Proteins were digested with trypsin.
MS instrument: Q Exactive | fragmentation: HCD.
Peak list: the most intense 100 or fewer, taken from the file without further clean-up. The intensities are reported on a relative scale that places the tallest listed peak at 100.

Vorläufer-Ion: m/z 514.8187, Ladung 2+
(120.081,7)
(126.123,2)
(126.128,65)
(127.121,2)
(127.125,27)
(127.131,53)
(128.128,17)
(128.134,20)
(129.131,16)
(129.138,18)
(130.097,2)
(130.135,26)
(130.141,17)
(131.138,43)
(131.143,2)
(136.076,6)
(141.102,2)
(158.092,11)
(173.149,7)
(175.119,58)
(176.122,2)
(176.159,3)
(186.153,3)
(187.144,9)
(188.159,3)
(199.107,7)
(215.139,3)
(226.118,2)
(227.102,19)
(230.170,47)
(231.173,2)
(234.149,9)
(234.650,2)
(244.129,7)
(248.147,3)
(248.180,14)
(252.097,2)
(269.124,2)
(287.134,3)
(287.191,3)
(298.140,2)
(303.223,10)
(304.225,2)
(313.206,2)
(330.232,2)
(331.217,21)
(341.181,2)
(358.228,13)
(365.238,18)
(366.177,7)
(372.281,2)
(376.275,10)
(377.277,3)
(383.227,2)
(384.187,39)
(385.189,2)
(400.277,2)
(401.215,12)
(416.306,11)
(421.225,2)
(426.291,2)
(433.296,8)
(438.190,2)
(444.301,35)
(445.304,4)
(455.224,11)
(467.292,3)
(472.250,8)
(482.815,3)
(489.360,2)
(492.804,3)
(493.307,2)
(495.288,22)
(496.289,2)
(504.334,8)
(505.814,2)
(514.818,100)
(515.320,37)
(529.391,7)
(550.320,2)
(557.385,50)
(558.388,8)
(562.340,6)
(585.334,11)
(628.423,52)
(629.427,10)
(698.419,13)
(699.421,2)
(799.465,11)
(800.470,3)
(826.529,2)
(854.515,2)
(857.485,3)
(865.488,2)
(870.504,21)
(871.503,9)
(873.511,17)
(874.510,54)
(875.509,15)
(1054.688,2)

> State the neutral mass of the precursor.
In daltons, 1027.623, from (m/z − 1.00728) × 2.

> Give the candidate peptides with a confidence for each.
[TMT6plex]-TLLAPER
Assignment confidence: secure, 99%

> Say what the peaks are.
precursor 2+ = 514.818 | reporter ion = 126.128 | y1 = 175.119 | reporter ion = 127.131 | b4 = 628.423 | b3 = 557.385 | whole tag = 230.170 | reporter ion = 131.138 | y3-NH3 = 384.187 | precursor 2+ 13C = 515.320 | b2 = 444.301 | reporter ion = 127.125 | reporter ion = 130.135 | b1 = 331.217 | reporter ion = 128.134 | internal PE = 227.102 | reporter ion = 129.138 | reporter ion = 128.128 | reporter ion = 130.141 | reporter ion = 129.131 | y6 = 698.419 | y3 = 401.215 | y5 = 585.334 | a2 = 416.306 | y4-NH3 = 455.224 | y1-NH3 = 158.092 | a1 = 303.223 | b4 13C = 629.427 | b3 13C = 558.388 | y4 = 472.250 | internal PE-CO = 199.107 | a3 = 529.391 | b2 13C = 445.304 | y2-NH3 = 287.134 | y6 13C = 699.421 | internal APE = 298.140 | reporter ion = 131.143 | whole tag 13C = 231.173 | b6 = 854.515 | reporter ion = 126.123 | y3-NH3 13C = 385.189 | b2-H2O = 426.291 | precursor-H2O 2+ = 505.814 | y1 13C = 176.122 | a1 13C = 304.225 | reporter ion = 127.121

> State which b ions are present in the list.
b1, b2, b3, b4 and b6.

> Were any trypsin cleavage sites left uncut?
No missed sites.

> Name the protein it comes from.
Tenascin (TNC, P24821), residues 1667 to 1673.

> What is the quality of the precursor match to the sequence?
Taking 514.8187 as the calculated m/z, the error equals 0.0 ppm.